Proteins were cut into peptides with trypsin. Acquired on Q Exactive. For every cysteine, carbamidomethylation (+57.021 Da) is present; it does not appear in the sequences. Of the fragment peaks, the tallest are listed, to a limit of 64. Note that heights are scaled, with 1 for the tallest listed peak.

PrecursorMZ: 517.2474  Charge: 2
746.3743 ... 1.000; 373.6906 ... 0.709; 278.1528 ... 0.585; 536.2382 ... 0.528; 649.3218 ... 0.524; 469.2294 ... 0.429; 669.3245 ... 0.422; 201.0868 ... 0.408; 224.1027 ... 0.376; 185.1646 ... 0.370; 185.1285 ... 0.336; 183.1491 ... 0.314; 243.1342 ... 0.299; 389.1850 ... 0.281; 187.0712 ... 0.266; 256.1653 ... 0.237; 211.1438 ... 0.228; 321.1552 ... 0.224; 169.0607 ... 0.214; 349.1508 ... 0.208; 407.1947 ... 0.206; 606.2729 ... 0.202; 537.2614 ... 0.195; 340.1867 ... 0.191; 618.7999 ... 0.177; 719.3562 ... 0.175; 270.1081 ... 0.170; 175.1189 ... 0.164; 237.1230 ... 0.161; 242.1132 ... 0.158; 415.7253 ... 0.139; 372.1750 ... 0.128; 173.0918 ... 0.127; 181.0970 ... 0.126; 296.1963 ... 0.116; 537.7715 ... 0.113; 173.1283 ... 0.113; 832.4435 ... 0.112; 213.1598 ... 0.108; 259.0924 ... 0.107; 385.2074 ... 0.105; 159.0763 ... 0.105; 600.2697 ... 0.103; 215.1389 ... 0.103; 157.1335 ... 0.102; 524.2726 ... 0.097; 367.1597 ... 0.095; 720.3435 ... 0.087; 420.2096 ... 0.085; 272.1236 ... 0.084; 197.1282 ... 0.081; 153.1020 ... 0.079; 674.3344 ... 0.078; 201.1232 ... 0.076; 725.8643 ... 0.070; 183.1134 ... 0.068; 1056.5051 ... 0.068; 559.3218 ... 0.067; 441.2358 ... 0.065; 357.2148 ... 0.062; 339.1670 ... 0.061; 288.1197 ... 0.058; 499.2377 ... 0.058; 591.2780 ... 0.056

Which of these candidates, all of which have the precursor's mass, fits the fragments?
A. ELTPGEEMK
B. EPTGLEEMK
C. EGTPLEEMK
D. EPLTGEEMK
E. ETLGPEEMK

C fits best.

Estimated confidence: confident, 99%
Fragment matches: y6 746.3743, y6 2+ 373.6906, y2 278.1528, y4 536.2382, y5 649.3218, int(PLEE) 469.2294, y3-H2O 389.1850, b2 187.0712, b2-H2O 169.0607, y3 407.1947, int(PLE) 340.1867, b3-H2O 270.1081, int(LEE) 372.1750, a2 159.0763, int(PLEEM) 600.2697, b4-H2O 367.1597, int(TPLE) 441.2358, b3 288.1197